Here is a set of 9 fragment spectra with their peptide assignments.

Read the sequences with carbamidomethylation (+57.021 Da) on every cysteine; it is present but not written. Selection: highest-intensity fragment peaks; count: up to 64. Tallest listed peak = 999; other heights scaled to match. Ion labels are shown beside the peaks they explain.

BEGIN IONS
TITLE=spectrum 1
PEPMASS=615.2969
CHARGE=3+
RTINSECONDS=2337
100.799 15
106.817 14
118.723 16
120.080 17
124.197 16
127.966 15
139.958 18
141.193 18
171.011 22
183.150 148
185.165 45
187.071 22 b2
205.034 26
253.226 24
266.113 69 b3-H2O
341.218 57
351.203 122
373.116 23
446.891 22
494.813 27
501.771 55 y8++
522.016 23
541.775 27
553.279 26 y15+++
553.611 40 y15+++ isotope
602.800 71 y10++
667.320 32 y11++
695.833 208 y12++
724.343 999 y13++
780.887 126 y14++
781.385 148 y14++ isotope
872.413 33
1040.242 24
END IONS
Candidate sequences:
1. EGPIGGESDSEEVRNIR | high
Species: Homo sapiens | Residues whose order the peaks leave open: E1-G2, S8-D9, S10-R17

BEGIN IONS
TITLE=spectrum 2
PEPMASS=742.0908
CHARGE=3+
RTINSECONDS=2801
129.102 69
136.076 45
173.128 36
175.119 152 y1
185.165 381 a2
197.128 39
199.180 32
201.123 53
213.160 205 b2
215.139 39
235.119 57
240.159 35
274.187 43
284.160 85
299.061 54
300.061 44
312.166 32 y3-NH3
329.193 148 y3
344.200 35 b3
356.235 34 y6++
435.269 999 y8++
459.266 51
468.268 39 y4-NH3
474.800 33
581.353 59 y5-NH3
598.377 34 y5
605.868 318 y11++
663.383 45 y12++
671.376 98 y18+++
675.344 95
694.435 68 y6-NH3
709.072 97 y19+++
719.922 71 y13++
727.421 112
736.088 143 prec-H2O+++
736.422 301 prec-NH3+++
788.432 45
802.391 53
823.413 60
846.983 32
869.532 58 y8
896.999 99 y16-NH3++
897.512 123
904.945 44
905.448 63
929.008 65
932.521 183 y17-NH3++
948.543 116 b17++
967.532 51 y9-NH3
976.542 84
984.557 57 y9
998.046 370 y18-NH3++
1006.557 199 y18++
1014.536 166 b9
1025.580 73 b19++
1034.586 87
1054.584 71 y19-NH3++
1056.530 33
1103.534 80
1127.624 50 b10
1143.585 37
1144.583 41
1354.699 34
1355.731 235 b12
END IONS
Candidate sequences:
1. VIMATNRIDILDSALLRPGR | very high
Species: Homo sapiens | Residues whose order the peaks leave open: A4-R7, S13-A14, L16-R17, P18-G19

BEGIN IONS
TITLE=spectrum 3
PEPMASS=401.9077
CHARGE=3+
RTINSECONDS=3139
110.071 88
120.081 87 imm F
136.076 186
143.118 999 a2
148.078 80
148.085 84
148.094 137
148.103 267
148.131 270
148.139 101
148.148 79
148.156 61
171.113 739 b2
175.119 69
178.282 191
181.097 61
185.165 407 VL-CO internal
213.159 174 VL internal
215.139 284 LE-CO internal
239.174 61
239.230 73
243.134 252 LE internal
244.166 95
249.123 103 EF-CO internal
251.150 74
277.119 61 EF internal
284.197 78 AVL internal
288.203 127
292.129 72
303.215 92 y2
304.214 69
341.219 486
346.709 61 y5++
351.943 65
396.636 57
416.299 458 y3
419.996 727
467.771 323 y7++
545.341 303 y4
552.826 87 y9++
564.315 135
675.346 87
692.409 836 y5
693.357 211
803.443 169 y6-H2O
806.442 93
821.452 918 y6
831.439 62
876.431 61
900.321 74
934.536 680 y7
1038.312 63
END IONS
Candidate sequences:
1. VAVLEFELRK | very high
Species: Homo sapiens | Residues whose order the peaks leave open: R9-K10

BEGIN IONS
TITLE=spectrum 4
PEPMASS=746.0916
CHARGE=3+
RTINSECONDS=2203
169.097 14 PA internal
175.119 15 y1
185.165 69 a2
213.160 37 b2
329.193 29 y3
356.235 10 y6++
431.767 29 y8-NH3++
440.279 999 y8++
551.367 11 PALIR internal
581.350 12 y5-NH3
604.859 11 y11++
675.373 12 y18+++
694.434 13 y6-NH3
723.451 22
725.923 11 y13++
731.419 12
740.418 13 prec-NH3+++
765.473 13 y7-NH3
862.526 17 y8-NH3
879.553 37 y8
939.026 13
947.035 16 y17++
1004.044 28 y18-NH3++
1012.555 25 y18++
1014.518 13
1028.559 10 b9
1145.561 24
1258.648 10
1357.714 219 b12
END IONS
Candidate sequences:
1. VIMATNRIETLDPALIRPGR | high
Species: Homo sapiens | Residues whose order the peaks leave open: V1-I2, A4-R7, I8-E9, T10-D12, P13-A14, L15-R17, P18-G19

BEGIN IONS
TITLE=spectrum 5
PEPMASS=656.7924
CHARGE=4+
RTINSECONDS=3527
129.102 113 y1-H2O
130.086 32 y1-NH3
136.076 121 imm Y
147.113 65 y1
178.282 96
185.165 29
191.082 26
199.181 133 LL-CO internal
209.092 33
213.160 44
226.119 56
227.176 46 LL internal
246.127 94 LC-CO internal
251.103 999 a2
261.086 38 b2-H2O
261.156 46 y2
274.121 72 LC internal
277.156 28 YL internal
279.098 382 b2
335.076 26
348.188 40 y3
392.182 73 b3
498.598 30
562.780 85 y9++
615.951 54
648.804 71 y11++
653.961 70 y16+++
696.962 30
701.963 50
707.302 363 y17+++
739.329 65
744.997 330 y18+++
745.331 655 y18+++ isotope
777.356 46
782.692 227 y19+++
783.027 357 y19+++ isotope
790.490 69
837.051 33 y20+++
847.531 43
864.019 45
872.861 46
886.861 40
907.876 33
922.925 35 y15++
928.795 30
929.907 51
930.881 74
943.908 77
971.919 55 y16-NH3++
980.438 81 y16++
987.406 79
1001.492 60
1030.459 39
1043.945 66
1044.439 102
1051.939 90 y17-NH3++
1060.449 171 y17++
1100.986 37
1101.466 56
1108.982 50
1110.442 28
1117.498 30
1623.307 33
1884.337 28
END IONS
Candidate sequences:
1. DYLLCDYNRDGDSYRSPWSNK | very high
Species: Homo sapiens | Residues whose order the peaks leave open: Y7-D10, G11-D12, S13-W18

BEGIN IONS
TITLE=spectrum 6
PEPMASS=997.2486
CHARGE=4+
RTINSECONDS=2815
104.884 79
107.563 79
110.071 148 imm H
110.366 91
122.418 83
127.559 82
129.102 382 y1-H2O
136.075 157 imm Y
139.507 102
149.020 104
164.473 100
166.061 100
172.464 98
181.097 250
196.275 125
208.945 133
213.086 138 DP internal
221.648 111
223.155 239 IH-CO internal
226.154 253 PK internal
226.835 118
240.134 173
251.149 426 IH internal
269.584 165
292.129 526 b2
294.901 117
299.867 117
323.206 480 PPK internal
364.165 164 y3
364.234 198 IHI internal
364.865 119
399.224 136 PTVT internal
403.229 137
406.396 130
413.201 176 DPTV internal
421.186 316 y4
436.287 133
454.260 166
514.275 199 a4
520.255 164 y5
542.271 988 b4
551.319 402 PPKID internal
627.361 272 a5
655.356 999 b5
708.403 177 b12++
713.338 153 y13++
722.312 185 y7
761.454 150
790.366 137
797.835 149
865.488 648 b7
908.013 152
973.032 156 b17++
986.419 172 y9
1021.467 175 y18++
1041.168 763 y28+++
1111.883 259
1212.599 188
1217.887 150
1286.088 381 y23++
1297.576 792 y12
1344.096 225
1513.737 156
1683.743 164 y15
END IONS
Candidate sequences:
1. YQIHIPLPPKIDPTVTMMQVEEKPDVTYSDVGGCK | high
Species: Homo sapiens | Residues whose order the peaks leave open: Y1-Q2, I3-H4, P6-L7, P8-D12, P13-M17, M18-V20, P24-V26, T27-Y28, S29-D30, G33-K35

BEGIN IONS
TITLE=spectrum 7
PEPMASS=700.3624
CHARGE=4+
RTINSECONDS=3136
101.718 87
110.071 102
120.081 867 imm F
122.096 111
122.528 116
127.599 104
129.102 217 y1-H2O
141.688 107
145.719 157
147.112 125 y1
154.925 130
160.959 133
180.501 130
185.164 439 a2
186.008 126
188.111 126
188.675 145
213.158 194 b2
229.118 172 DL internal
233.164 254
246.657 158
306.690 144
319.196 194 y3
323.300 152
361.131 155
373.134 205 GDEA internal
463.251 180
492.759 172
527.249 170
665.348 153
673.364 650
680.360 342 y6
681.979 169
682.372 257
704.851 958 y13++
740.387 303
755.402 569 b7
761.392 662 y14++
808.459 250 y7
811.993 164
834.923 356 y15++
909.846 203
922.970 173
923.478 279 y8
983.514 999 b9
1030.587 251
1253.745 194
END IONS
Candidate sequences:
1. VLRGVDDLDFFIGDEAIDKPTYATK | high
Species: Homo sapiens | Residues whose order the peaks leave open: V1-L2, R3-D7, L8-D9, G13-I17, P20-Y22, A23-T24

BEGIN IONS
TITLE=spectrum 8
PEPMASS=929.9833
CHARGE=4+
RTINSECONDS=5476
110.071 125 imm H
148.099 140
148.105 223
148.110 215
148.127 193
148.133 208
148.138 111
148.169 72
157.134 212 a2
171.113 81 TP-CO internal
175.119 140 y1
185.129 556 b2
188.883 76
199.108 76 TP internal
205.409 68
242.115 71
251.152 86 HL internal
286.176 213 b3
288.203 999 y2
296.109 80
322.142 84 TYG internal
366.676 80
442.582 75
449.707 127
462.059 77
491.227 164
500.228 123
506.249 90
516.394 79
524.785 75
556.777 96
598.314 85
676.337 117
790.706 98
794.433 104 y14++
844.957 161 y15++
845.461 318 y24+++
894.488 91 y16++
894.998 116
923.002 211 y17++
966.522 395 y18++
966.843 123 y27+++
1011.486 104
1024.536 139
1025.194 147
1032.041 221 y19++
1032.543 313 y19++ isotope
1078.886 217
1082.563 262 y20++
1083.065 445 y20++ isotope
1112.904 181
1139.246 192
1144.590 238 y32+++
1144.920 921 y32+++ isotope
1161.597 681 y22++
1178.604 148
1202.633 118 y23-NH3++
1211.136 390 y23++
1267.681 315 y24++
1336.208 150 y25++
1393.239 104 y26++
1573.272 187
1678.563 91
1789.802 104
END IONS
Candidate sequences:
1. LATPTYGDLNHLVSATMSGVTTSLRFPGQLNADLR | very high
Species: Homo sapiens | Residues whose order the peaks leave open: L1-A2, P4-D8, S14-A15, T22-D33

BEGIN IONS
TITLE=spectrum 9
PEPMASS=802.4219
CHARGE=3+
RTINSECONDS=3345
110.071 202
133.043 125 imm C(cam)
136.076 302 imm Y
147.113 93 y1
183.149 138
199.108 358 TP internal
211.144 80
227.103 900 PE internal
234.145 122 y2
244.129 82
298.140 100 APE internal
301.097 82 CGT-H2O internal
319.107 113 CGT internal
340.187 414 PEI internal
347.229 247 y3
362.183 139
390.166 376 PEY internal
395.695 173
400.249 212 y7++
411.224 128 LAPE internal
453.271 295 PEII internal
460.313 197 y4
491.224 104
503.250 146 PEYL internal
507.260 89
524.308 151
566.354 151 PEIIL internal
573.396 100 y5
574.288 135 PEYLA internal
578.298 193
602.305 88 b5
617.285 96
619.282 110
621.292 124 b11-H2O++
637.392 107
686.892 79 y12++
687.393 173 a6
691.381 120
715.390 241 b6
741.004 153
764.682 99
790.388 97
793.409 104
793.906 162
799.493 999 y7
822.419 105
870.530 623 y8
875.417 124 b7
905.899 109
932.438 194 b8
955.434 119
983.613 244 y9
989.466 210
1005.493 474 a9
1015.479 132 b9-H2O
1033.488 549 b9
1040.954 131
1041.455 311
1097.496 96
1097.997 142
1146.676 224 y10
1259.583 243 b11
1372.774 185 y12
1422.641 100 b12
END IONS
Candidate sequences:
1. GRTWTLCGTPEYLAPEIILSK | very high
Residues whose order the peaks leave open: G1-T5, P10-E11, P15-E16

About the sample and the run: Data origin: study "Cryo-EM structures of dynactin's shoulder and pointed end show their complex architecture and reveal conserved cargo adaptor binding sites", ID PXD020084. The sample was obtained from Homo sapiens. Purified dynactin crosslinked with BS3, acetone precipitated, reduced, alkylated, Lys-C/trypsin digested; crosslinks enriched by SCX or peptide SEC fractionation; nanoLC on 50 cm EASY-Spray column, Orbitrap Fusion Lumos data-dependent acquisition. Protease for the digest: trypsin. These spectra were measured on Orbitrap Fusion Lumos.